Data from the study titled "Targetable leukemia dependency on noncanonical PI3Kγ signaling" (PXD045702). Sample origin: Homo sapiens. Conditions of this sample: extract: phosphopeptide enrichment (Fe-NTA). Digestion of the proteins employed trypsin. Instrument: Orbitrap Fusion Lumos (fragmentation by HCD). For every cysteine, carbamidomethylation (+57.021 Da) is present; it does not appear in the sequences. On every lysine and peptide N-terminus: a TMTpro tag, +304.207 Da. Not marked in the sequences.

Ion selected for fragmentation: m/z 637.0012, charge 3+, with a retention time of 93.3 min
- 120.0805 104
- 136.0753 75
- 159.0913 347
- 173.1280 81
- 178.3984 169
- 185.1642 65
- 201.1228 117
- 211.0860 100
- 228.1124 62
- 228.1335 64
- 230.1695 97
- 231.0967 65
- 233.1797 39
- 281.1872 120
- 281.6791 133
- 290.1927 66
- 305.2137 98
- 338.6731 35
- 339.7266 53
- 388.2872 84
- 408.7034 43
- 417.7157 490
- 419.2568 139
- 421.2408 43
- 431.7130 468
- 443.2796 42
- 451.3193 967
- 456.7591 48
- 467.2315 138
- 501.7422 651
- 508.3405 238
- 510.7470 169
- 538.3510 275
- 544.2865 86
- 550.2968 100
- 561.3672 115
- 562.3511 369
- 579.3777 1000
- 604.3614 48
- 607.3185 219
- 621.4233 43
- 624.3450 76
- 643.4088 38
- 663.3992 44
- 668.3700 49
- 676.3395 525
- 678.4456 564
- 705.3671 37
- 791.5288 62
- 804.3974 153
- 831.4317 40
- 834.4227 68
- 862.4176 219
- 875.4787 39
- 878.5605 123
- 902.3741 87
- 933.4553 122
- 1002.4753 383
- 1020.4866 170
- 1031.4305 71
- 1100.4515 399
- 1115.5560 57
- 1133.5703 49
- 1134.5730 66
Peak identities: y1 +K (451.3193); y2 +Q (579.3777); y2 2+ (290.1927); y3 +V (678.4456); y3 2+ (339.7266); y4 +L (791.5288); y5 +S (878.5605); b1 +N (419.2568); b2 +M (550.2968); b3 +G (607.3185); b6 +S[+79.9663]WA (1031.4305); y2-H2O (561.3672); y2-NH3 (562.3511); y2-NH3 2+ (281.6791); b4-H3PO4 (676.3395); b5-H3PO4 (862.4176); b6-H3PO4 (933.4553); b7-H3PO4 (1020.4866); b7-H2O (1100.4515); b8-H3PO4 (1133.5703); internal SL-CO (173.1280); internal SL (201.1228); internal VQ (228.1335); Imm-W (159.0913); cleaved tag (305.2137); b8-H3PO4 iso1 (1134.5730)
Candidates, best first: {"NMGS[+79.9663]WASLVQK": 0.99}
Mods: phosphorylation on S4; Molecular formula: C69[13C]14H136N17[15N]4O25PS; Calculated monoisotopic mass: 1907.9826 Da; Precursor mass error: -0.4 ppm; Backbone bonds with an ion: 8 of 10; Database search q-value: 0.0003; From protein: Bromodomain-containing protein 4 (BRD4, O60885); Protein positions: 1198-1208; Stretches of unproven order: S4-A6